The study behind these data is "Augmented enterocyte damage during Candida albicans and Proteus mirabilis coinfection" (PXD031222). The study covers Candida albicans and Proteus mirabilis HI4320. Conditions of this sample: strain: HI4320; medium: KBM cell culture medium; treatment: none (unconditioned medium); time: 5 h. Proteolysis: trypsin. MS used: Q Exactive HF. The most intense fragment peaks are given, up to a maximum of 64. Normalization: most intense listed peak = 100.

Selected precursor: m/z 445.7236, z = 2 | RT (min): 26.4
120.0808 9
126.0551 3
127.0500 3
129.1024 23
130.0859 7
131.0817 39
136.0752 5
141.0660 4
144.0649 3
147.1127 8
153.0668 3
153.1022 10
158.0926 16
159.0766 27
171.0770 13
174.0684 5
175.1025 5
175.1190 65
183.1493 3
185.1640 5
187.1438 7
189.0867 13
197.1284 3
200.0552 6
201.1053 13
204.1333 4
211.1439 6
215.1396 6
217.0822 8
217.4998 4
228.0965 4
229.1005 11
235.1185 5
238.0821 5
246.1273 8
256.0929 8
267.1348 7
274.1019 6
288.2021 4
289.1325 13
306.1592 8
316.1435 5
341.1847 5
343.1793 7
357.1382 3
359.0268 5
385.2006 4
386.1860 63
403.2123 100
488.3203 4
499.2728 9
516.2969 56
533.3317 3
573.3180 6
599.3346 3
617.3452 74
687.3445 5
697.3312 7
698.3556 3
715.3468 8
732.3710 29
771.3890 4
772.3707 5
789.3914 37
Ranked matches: {"TGN[Deamidated]TLPMR": 0.99}
Intensity explained: 77%
Cleavages seen: 7 of 7
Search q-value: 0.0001
Source protein: Large ribosomal subunit protein uL2 (rplB, B4F1I7)
Location: 126-133
Matched peaks:
| m/z | ion |
|---|---|
| 131.0817 | a(2) |
| 141.0660 | b(2)-H2O |
| 158.0926 | y(1)-NH3 |
| 159.0766 | b(2) |
| 175.1190 | y(1) |
| 183.1493 | int. LP-CO |
| 187.1438 | int. TL-CO |
| 189.0867 | int. N[Deamidated]T-CO |
| 197.1284 | int. TL-H2O |
| 201.1053 | int. PM-CO |
| 211.1439 | int. LP |
| 215.1396 | int. TL |
| 217.0822 | int. N[Deamidated]T |
| 229.1005 | int. PM |
| 256.0929 | b(3)-H2O |
| 274.1019 | b(3) |
| 289.1325 | y(2)-NH3 |
| 306.1592 | y(2) |
| 357.1382 | b(4)-H2O |
| 385.2006 | y(3)-H2O |
| 386.1860 | y(3)-NH3 |
| 403.2123 | y(3) |
| 499.2728 | y(4)-NH3 |
| 516.2969 | y(4) |
| 599.3346 | y(5)-H2O |
| 617.3452 | y(5) |
| 715.3468 | y(6)-NH3 |
| 732.3710 | y(6) |
| 771.3890 | y(7)-H2O |
| 772.3707 | y(7)-NH3 |
| 789.3914 | y(7) |